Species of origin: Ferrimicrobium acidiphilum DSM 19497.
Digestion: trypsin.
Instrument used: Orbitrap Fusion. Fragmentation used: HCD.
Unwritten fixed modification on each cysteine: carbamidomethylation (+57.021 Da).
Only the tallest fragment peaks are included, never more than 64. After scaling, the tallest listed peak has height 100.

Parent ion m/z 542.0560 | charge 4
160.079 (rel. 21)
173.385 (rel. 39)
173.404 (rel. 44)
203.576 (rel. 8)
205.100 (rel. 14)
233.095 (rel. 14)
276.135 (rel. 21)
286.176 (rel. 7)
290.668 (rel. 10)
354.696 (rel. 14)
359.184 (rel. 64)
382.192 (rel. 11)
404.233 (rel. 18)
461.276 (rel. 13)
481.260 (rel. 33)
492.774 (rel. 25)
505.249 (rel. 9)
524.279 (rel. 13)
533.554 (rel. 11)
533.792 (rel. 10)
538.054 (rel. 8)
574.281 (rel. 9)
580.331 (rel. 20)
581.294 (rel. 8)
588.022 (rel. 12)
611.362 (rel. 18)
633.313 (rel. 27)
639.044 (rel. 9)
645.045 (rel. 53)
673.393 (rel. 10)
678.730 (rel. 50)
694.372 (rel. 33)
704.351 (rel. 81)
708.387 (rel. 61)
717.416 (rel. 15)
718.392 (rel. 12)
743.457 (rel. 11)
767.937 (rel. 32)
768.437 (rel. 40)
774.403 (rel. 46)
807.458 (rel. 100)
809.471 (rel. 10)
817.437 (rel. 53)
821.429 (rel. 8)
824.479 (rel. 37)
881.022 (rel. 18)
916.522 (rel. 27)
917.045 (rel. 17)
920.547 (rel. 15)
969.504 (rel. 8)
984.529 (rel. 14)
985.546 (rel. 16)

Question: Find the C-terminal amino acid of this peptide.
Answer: It is lysine (K).

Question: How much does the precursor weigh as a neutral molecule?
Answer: Computed: 2164.195 Da. Method: (m/z − 1.00728) × 4.

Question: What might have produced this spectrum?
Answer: MTTALLTLKAHPISLGESGPK
Estimated probability: 0.99

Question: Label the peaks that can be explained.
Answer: {"205.100": "a(2)+", "233.095": "b(2)+", "286.176": "internal TAL", "492.774": "y(10)++", "574.281": "y(6)+", "611.362": "y(18)+++", "645.045": "y(19)+++", "678.730": "y(20)+++", "717.416": "y(14)++", "767.937": "y(15)++", "768.437": "y(15)++ iso1", "774.403": "y(8)+", "824.479": "y(16)++", "881.022": "y(17)++", "984.529": "y(10)+"}

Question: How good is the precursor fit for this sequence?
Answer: m/z calculated: 542.0554. Resulting error: +1.1 ppm.

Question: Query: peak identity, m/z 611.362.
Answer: The ion at m/z 611.362 is y(18)+++, corresponding to the last 18 residues (ALLTLKAHPISLGESGPK), charge 3+.

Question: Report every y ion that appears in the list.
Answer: y6, y8, y10, y14, y15, y16, y17, y18, y19 and y20.

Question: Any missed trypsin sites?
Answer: Uncut after K9; total 1.